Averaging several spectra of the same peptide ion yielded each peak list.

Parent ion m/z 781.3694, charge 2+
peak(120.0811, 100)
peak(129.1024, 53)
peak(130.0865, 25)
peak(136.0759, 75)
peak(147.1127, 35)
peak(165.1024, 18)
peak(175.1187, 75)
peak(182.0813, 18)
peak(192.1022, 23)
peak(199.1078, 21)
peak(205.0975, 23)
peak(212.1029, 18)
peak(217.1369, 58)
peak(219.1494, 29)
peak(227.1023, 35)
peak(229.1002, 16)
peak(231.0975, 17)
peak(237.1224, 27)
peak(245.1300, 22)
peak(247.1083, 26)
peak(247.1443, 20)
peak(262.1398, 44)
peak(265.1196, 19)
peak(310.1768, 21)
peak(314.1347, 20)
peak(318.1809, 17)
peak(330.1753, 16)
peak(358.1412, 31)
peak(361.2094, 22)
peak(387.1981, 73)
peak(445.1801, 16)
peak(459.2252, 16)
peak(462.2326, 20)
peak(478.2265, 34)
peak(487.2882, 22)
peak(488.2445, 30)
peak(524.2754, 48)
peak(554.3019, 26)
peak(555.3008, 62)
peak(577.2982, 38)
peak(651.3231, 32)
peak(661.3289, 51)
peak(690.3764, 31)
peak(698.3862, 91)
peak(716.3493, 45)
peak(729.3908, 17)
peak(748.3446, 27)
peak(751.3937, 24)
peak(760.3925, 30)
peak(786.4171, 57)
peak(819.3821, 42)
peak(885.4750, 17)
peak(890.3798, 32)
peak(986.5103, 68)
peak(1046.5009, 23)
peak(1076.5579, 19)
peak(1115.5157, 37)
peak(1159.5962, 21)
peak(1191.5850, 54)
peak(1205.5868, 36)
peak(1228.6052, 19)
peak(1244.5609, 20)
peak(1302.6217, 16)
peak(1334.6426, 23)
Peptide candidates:
  FGLEEC(cam)QPLTPDR (confidence 0.99)
PTMs: carbamidomethylation on C6
Matched intensity: 25%
Taxon: Escherichia coli
What each peak is:
- imm F, 120.0811
- y1, 175.1187
- b2, 205.0975
- int(TPD), 314.1347
- b3, 318.1809
- y3, 387.1981
- y4, 488.2445
- int(PLTPD), 524.2754
- y6, 698.3862
- y9, 1115.5157
- y10, 1244.5609

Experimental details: organism=Escherichia coli. Acquired with HCD fragmentation.